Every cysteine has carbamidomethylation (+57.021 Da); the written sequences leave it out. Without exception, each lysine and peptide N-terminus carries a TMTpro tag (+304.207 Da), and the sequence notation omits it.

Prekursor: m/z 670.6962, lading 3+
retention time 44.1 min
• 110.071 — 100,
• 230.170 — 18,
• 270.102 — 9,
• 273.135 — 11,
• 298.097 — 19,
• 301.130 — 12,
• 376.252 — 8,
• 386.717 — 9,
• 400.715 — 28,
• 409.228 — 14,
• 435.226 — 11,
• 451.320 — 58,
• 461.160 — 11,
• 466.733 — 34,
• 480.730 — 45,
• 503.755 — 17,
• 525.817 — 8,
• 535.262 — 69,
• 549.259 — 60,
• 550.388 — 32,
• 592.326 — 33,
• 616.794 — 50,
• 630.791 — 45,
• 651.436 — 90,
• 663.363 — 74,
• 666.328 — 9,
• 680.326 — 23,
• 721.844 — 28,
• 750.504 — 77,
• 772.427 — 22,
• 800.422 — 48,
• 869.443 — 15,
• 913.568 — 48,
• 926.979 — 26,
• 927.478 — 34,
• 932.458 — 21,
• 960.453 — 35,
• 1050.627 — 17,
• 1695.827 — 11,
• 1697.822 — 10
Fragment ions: 451.32 = y1, 550.39 = y2, 651.44 = y3, 750.50 = y4, 913.57 = y5, 1050.63 = y6, 525.82 = y6++, 376.25 = b1, 592.33 = b3, 663.36 = b4, 800.42 = b5, 400.72 = b5++, 960.45 = b6, 480.73 = b6++, 549.26 = b7++, 630.79 = b8++, 680.33 = b9++, 721.84 = b10-H2O++, 772.43 = a5, 932.46 = a6, 270.10 = int HC-CO, 273.14 = int HY-CO, 298.10 = int HC, 301.13 = int HY, 461.16 = int CHY, 110.07 = imm(H)
Plausible peptides:
* ASEAHCHYVTVK 0.99
PTMs: only the fixed ones
Elemental formula: C76[13C]14H142N20[15N]4O25S
Matched intensity: 75%
Cleavages seen: 10 of 11
Residues the ladder does not order: S2-E3

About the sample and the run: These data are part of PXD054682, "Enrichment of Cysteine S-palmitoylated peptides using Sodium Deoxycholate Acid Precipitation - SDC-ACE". The study's record names Acyrthosiphon pisum and Mus musculus. Sample conditions: material: tissue membrane protein fraction (pooled TMT mix of six tissues); tmt channels: kidney, heart, brain, liver, brown adipose tissue, white adipose tissue (2 replicates each), tissue mixture; extract: SDC-ACE enriched de-palmitoylated peptides; method: TMTpro labelling, high pH RP fractionation, Orbitrap Exploris 480, HCD; fraction: high pH fraction 04. The protein sample was treated with trypsin for digestion. Fragment ions were generated by HCD.